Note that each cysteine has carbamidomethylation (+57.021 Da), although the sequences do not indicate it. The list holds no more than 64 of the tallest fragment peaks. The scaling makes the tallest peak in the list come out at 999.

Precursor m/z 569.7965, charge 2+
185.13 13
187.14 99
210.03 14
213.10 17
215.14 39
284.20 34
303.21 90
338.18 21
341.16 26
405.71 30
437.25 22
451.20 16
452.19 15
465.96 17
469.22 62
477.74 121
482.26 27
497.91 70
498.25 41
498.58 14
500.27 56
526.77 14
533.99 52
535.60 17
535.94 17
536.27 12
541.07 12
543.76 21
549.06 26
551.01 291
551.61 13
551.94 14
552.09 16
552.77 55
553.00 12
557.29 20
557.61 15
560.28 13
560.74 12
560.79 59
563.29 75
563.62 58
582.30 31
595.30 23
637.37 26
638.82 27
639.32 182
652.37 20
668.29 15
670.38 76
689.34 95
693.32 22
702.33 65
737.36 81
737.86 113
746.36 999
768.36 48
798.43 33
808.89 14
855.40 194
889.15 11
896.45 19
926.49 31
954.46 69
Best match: ALVSEGIQQGH
Posterior probability: 0.99
Chemical formula: C48H79N15O17
Calculated monoisotopic mass: 1137.5778 Da
Precursor mass error: +0.5 ppm
Share of listed intensity explained: 30%
Backbone bonds with an ion: 8 of 10
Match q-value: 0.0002
Measured neutral mass: 1137.578 Da
Stretches of unproven order: A1-L2, G10-H11
Peak assignments:
mz,ion
185.13,b2
213.10,y2
284.20,b3
341.16,y3
451.20,y4-H2O
452.19,y4-NH3
469.22,y4
477.74,y9 2+
482.26,b5-H2O
500.27,b5
557.29,b6
560.79,p-H2O 2+
582.30,y5
639.32,y6
652.37,b7-H2O
670.38,b7
768.36,y7
798.43,b8
855.40,y8
926.49,b9
954.46,y9

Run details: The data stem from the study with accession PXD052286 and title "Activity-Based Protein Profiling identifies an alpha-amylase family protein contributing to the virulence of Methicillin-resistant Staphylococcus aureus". Sampled organism(s): Staphylococcus aureus. Sample details: strain: USA300 JE2; material: cells; medium: tryptic soy agar with 100 mM MgCl2; time: 24 h growth; extract: streptavidin enrichment of probe-labelled proteins. Digestion: trypsin. Spectra were acquired by CID fragmentation; the instrument was LTQ Orbitrap.